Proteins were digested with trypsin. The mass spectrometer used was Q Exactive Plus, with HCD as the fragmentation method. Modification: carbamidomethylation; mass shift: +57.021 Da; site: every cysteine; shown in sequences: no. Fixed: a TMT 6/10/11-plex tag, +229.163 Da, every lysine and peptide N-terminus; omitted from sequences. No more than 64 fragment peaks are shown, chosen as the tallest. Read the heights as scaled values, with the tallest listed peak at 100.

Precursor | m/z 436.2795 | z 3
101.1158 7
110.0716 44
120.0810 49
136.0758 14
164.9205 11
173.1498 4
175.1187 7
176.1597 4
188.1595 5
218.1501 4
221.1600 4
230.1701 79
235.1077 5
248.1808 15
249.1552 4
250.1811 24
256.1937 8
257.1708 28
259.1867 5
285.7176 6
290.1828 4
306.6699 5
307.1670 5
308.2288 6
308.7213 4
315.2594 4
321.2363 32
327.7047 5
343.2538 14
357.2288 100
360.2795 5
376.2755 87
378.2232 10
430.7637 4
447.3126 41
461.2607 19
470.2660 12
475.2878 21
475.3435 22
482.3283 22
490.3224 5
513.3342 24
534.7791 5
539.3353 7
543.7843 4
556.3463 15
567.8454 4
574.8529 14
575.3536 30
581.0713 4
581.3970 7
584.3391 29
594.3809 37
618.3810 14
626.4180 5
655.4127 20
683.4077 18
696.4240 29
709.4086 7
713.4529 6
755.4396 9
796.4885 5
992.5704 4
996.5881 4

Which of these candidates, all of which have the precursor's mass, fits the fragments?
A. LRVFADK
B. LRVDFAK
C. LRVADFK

Select B (LRVDFAK). Matched b and y ion counts: 4 for A, 9 for B and 4 for C.

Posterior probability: 0.99
Fragment annotation: 120.08: Imm-F, 230.17: whole tag, 250.18: b(2)^2+, 315.26: a(1), 343.25: b(1), 357.23: b(4)^2+, 376.28: y(1), 430.76: b(5)^2+, 447.31: y(2), 482.33: b(2)-17, 581.40: b(3)-17, 594.38: y(3), 696.42: b(4)-17, 709.41: y(4), 713.45: b(4)